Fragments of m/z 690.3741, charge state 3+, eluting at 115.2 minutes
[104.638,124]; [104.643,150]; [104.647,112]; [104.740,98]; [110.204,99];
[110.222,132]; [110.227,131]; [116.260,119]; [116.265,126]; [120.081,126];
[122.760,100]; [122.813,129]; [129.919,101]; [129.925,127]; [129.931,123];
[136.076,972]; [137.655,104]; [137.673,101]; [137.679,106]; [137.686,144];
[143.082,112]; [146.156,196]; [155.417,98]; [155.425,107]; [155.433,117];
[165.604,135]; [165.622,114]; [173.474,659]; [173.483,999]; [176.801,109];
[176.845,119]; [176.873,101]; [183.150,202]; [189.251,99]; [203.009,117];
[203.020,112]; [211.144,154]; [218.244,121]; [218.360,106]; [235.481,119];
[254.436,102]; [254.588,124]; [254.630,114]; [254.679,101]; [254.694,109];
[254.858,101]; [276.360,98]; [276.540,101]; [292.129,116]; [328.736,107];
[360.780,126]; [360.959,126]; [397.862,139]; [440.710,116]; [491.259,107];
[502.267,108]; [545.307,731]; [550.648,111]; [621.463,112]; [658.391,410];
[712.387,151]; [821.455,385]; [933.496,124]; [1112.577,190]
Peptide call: AASSFLGLPLYQYLGGVNAK (prob. 90%)
Modifications: none | Formula: C97H149N23O27 | Calculated monoisotopic mass: 2068.0993 Da | Matched intensity: 27% | Protein match: Enolase (eno, Q72F92) | Position in protein: 121-140 | Organism: Nitratidesulfovibrio vulgaris | Observed mass: 2068.100 Da
Ions assigned: 136.076 = immonium Y, 545.307 = y6+, 658.391 = y7+, 821.455 = y8+, 1112.577 = y10+, 120.081 = immonium F, 143.082 = b2+, 502.267 = int. PLYQ

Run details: The sample under study is from Nitratidesulfovibrio vulgaris str. Hildenborough. Recorded for this sample: strain: Hildenborough DSM 644; material: whole cell pellet; treatment: no sulfamethoxazole; dose: 0 µM; medium: hydrogen, acetate, sulfate; time: day 31, late stationary phase; extract: tryptic digest of crude extract. The sample was digested using trypsin. MS/MS on Orbitrap Fusion, fragmentation by HCD.